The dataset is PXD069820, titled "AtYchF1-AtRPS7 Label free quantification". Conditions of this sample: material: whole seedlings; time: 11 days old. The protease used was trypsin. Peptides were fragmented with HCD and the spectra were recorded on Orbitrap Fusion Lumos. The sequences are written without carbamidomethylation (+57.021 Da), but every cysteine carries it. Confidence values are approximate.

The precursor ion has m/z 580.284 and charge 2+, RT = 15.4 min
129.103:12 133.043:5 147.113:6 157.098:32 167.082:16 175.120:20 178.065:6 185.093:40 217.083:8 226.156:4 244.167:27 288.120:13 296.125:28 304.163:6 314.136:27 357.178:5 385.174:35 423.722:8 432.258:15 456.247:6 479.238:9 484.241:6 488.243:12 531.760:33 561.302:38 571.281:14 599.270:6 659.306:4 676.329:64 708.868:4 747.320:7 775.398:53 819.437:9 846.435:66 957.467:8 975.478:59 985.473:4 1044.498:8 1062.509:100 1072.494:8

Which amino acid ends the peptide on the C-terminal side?
Arginine, written R.

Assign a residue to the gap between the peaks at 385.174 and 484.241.
Peak-to-peak difference 99.067; matches valine (V), residue mass 99.068.

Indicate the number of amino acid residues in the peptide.
Residues: 10.

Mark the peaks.
175.12 y1 +R
304.16 y2 +E
432.26 y3 +K
561.30 y4 +E
676.33 y5 +D
775.40 y6 +V
846.44 y7 +A
423.72 y7++
975.48 y8 +E
488.24 y8++
1062.51 y9 +S
531.76 y9++
185.09 b2 +PS
314.14 b3 +E
385.17 b4 +A
484.24 b5 +V
599.27 b6 +D
659.31 y5-NH3
957.47 y8-H2O
479.24 y8-H2O++
1044.50 y9-H2O
167.08 b2-H2O
296.13 b3-H2O
157.10 a2
357.18 a4
456.25 a5
571.28 prec-H2O++
217.08 int SE
288.12 int SEA

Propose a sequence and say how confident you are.
PSEAVDEKER (high)

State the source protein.
Serine hydroxymethyltransferase 1, mitochondrial (SHM1, Q9SZJ5), residues 33 to 42 (not unique: other genes encoding it, 2).

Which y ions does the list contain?
y1, y2, y3, y4, y5, y6, y7, y8 and y9.

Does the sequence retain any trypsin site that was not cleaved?
Missed cleavages: 1; C-terminal to K8.